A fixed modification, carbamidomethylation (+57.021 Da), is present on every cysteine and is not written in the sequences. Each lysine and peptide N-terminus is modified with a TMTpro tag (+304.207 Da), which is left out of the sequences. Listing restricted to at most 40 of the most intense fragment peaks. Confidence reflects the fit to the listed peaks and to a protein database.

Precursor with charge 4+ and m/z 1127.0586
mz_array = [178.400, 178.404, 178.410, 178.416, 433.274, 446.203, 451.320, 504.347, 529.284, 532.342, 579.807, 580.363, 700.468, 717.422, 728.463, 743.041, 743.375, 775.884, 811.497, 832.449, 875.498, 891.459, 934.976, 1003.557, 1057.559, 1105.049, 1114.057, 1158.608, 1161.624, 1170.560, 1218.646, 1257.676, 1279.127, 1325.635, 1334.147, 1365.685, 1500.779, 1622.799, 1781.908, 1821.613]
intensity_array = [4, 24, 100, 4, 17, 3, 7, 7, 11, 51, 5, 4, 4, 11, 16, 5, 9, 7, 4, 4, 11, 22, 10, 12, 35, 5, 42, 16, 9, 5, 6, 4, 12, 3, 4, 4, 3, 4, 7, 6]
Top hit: QVPVM[+15.9949]QGTGM[+15.9949]QGASIQGGSQPGGFSPGQNQVTPQDHEK
Confidence: 90%
Other contenders: -
PTMs: oxidation on M5 and oxidation on M10
Calculated monoisotopic mass: 4504.1997 Da
Precursor error: +1.3 ppm
Explained intensity: 67%
Bond coverage: 18 of 37
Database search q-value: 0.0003
Source protein: Cleavage stimulation factor subunit 2 (CSTF2, P33240)
Protein's organism: Homo sapiens
Order taken from the database: P3-V4, G7-T8, Q11-Q20, P21-F24, P26-Q30, P33-Q34
Assignments:
* 451.320 = y1
* 580.363 = y2
* 717.422 = y3
* 832.449 = y4
* 1057.559 = y6
* 529.284 = y6++
* 1158.608 = y7
* 579.807 = y7++
* 1257.676 = y8
* 1781.908 = y13
* 891.459 = y13++
* 934.976 = y14++
* 1114.057 = y18++
* 743.041 = y18+++
* 433.274 = b1
* 532.342 = b2
* 728.463 = b4
* 875.498 = b5
* 1003.557 = b6
* 1161.624 = b8
* 1218.646 = b9
* 1365.685 = b10
* 1105.049 = y18-H2O++
* 1334.147 = y23-NH3++
* 811.497 = b5-CH4SO
* 504.347 = a2
* 700.468 = a4
* 446.203 = internal PGGFS
* 743.375 = y18+++ isotope

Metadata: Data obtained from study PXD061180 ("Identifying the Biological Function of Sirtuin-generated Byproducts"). Origin (species): Homo sapiens. Recorded for this sample: strain: HCT116; material: cell lysate; extract: soluble fraction after 48-58 °C heat gradient; multiplexed treatments: water control, O-acetyl-ADP-ribose, ADP-ribose, nicotinamide, NAD, AMP (1 mM each). For digestion, trypsin was used. Spectra were recorded on Orbitrap Fusion Lumos using HCD fragmentation.